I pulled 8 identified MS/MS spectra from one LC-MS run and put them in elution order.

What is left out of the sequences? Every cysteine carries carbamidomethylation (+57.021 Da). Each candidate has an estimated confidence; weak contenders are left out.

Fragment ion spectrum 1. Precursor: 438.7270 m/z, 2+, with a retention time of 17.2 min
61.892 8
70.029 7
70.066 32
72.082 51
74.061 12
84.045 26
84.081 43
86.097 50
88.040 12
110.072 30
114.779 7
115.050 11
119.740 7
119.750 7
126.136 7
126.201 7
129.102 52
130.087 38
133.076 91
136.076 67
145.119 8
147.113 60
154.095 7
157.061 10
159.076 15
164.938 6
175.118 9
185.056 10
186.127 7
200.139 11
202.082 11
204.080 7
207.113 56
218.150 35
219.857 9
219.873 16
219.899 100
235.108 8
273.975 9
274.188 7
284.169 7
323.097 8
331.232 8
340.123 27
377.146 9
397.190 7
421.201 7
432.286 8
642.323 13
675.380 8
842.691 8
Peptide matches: {"SNDQTLAK": "strong, 95%"}
Formula: C35H61N11O15
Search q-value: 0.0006
Order not shown by the fragments: S1-N2, D3-Q4
Peak identities: 74.061: Imm-T, 84.045: Imm-Q-17, 84.081: Imm-K-17, 86.097: Imm-L/I, 88.040: Imm-D, 129.102: y1-18, 130.087: y1-17, 147.113: y1, 185.056: b2-17, 200.139: y2-18, 202.082: b2, 218.150: y2, 331.232: y3, 432.286: y4, 675.380: y6

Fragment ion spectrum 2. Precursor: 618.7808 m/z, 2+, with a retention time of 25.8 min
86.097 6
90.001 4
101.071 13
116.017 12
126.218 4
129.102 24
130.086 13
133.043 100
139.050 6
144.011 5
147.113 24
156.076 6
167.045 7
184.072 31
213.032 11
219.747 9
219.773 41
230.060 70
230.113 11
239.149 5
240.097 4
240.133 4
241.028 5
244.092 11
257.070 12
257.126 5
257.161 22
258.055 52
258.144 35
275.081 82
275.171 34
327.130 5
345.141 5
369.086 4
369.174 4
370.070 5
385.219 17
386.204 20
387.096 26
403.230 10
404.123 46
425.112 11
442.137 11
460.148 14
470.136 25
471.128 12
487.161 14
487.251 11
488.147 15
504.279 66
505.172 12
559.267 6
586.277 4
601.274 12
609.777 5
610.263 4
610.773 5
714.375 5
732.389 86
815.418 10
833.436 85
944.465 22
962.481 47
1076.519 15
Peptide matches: {"CNETLDTQQK": "very strong, 99%"}
Formula: C48H81N15O21S
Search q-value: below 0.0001
Order not shown by the fragments: L5-D6
Peak identities: 86.097: Imm-L/I, 101.071: Imm-Q, 129.102: y1-18, 130.086: y1-17, 133.043: a1, 147.113: y1, 230.113: internal TQ, 244.092: internal NE, 257.070: b2-18, 257.126: internal QQ, 257.161: y2-18, 258.055: b2-17, 258.144: y2-17, 275.081: b2, 275.171: y2, 327.130: internal NET-18, 345.141: internal NET, 385.219: y3-18, 386.204: y3-17, 387.096: b3-17, 403.230: y3, 404.123: b3, 487.161: b4-18, 487.251: y4-17, 488.147: b4-17, 504.279: y4, 505.172: b4, 609.777: parent-18^2, 610.263: parent-17^2, 714.375: y6-18, 732.389: y6, 815.418: y7-18, 833.436: y7, 944.465: y8-18, 962.481: y8, 1076.519: y9

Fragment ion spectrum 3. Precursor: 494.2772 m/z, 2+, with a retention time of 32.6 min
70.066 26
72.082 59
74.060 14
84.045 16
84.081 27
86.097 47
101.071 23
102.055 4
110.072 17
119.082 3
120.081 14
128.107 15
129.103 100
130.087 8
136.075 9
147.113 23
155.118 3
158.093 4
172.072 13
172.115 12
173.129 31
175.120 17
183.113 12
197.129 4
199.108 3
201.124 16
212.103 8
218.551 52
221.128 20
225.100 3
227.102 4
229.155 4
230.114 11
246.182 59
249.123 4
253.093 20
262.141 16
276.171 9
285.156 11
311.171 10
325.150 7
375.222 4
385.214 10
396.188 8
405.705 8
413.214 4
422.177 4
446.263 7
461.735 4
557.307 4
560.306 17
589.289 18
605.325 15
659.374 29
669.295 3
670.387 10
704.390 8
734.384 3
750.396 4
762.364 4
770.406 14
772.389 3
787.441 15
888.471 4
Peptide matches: {"VTQVNAIDK": "very strong, 99%"}
Formula: C42H74N12O15
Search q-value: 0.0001
From protein: Neural-cadherin (CadN, O15943)
Order not shown by the fragments: none
Peak identities: 72.082: Imm-V, 74.060: Imm-T, 84.045: Imm-Q-17, 84.081: Imm-K-17, 86.097: Imm-L/I, 101.071: Imm-Q, 129.103: y1-18, 130.087: y1-17, 147.113: y1, 173.129: a2, 183.113: b2-18, 201.124: b2, 262.141: y2, 285.156: internal VNA, 311.171: b3-18, 375.222: y3, 385.214: y7-18^2, 413.214: internal QVNA, 446.263: y4, 560.306: y5, 659.374: y6, 770.406: y7-17, 787.441: y7, 888.471: y8

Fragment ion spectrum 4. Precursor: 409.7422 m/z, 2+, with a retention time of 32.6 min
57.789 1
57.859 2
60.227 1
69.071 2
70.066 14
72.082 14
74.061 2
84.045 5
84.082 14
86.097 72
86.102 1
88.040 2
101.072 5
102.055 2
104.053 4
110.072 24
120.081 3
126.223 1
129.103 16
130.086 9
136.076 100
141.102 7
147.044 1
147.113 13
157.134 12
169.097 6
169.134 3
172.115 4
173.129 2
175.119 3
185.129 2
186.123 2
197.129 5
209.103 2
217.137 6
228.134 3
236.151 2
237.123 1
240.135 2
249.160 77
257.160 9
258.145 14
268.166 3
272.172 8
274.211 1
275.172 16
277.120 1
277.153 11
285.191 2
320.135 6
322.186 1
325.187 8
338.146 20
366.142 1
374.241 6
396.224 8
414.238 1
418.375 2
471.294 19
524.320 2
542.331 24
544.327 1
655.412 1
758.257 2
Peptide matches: {"YIAPVQK": "very strong, 99%"}
Formula: C39H63N9O10
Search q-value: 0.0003
From protein: Cuticular protein 76Bd, isoform C (Cpr76Bd, M9PFX4)
Order not shown by the fragments: none
Peak identities: 70.066: Imm-P, 72.082: Imm-V, 84.045: Imm-Q-17, 84.082: Imm-K-17, 86.097: Imm-L/I, 101.072: Imm-Q, 129.103: y1-18, 130.086: y1-17, 136.076: Imm-Y, 141.102: internal AP-28, 147.113: y1, 157.134: internal IA-28, 169.097: internal AP, 169.134: internal PV-28, 185.129: internal IA, 197.129: internal PV, 228.134: internal VQ, 236.151: y4^2, 249.160: a2, 257.160: y2-18, 258.145: y2-17, 268.166: internal APV, 275.172: y2, 277.153: b2, 325.187: internal PVQ, 374.241: y3, 396.224: internal APVQ, 471.294: y4, 542.331: y5, 655.412: y6

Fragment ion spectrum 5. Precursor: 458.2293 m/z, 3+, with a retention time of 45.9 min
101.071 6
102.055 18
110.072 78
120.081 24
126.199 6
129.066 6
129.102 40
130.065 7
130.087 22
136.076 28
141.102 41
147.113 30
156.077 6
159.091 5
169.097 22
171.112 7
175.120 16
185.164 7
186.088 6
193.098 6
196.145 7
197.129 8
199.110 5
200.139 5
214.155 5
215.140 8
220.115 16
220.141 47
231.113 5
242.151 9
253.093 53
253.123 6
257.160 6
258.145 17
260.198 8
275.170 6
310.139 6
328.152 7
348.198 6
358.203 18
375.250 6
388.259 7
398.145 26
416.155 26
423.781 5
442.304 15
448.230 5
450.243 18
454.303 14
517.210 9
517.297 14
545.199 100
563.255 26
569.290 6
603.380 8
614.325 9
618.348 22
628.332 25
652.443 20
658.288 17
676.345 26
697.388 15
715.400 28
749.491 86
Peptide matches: {"HDYELPTEIQK": "very strong, 99%"}
Formula: C61H93N15O21
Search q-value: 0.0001
Order not shown by the fragments: H1-D2
Peak identities: 101.071: Imm-Q, 102.055: Imm-E, 110.072: Imm-H, 129.102: y1-18, 130.087: y1-17, 136.076: Imm-Y, 147.113: y1, 171.112: internal PT-28, 199.110: internal PT, 214.155: internal IQ-28, 242.151: internal IQ, 253.093: b2, 257.160: y2-18, 258.145: y2-17, 275.170: y2, 310.139: internal PTE-18, 328.152: internal PTE, 358.203: y6^2, 388.259: y3, 398.145: b3-18, 416.155: b3, 517.297: y4, 545.199: b4, 569.290: internal PTEIQ, 618.348: y5, 658.288: b5, 697.388: y6-18, 715.400: y6

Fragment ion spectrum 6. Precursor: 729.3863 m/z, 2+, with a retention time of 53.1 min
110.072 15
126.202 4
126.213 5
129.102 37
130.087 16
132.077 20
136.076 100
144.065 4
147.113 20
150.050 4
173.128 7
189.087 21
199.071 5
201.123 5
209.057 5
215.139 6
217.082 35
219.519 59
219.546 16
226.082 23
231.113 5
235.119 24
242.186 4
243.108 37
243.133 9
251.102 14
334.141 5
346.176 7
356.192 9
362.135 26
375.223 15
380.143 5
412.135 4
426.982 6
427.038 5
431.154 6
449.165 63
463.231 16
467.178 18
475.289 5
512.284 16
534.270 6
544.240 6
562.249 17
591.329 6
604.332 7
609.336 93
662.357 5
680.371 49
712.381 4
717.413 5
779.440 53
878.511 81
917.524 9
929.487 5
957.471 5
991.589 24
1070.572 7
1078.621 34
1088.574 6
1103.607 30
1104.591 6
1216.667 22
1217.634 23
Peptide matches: {"DTYSIVVAPHLDK": "very strong, 99%"}
Formula: C66H104N16O21
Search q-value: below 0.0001
From protein: Ubiquitin carboxyl-terminal hydrolase (Usp5, Q9VZU7)
Order not shown by the fragments: D1-T2, L11-D12
Peak identities: 110.072: Imm-H, 129.102: y1-18, 130.087: y1-17, 136.076: Imm-Y, 147.113: y1, 173.128: internal SI-28, 189.087: a2, 199.071: b2-18, 201.123: internal SI, 217.082: b2, 235.119: internal PH, 251.102: internal YS, 362.135: b3-18, 375.223: y3, 380.143: b3, 449.165: b4-18, 463.231: internal PHLD, 467.178: b4, 512.284: y4, 562.249: b5-18, 591.329: y5-18, 609.336: y5, 662.357: y6-18, 680.371: y6, 779.440: y7, 878.511: y8, 991.589: y9, 1078.621: y10

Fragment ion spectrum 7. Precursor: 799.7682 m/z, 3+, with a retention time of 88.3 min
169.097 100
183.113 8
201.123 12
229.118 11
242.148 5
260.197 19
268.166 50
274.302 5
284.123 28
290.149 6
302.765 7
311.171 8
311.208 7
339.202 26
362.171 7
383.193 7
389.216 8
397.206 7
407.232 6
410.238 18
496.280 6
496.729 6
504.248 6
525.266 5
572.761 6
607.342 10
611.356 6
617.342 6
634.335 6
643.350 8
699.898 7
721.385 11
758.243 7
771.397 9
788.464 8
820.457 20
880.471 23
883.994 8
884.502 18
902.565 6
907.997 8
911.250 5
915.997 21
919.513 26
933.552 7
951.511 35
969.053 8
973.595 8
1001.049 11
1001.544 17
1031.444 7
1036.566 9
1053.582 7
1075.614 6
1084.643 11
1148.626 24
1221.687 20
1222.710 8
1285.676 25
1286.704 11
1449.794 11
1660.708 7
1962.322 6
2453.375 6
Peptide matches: {"IDPAVAAFVDIHNTLVNSLM(ox)IK": "very strong, 99%"}
Formula: C108H177N27O32S
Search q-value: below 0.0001
Order not shown by the fragments: I1-D2, F8-V9, N13-T14, S18-L19, I21-K22
Peak identities: 201.123: a2, 229.118: b2, 242.148: internal AVA, 260.197: y2, 268.166: internal PAV, 284.123: internal DPA, 290.149: internal AAF, 339.202: internal PAVA, 362.171: internal FVD, 383.193: internal DPAV, 389.216: internal VAAF, 397.206: b4, 407.232: y3, 410.238: internal PAVAA, 496.280: b5, 607.342: y5, 634.335: y11-18^2, 643.350: y11^2, 699.898: y12^2, 721.385: y6, 820.457: y7, 880.471: y15^2, 883.994: y16-64^2, 884.502: b9, 915.997: y16^2, 919.513: y17-64^2, 933.552: y8, 951.511: y17^2, 1001.049: y18^2, 1001.544: y18^2 isotope, 1036.566: y19^2, 1084.643: y10-64, 1148.626: y10, 1221.687: y11-64, 1285.676: y11

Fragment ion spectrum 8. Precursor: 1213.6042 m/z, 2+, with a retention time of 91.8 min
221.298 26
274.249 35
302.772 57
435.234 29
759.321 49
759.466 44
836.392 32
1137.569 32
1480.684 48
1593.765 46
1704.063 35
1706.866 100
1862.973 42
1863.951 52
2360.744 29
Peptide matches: {"TEGYIGVLIDDLTSLGTNEPYR": "strong, 90%"}
Formula: C107H168N26O38
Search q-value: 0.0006
From protein: GH24245p (Dmel\CG4610, Q9W245)
Order not shown by the fragments: T1-V7, D10-L12, T13-L15, G16-N18, P20-R22
Peak identities: 435.234: y3, 836.392: y7, 1137.569: y10, 1480.684: y13, 1593.765: y14, 1706.866: y15, 1862.973: b18

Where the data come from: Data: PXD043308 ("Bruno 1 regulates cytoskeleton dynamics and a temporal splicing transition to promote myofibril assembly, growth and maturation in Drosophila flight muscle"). The sample derives from Drosophila melanogaster. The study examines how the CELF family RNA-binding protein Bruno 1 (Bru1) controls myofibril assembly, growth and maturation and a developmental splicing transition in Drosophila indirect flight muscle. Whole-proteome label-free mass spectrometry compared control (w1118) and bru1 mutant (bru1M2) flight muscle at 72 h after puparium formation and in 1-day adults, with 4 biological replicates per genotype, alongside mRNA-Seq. Sample conditions: material: flight muscle. Protease used: trypsin. The instrument was Q Exactive HF, and the fragmentation method was HCD.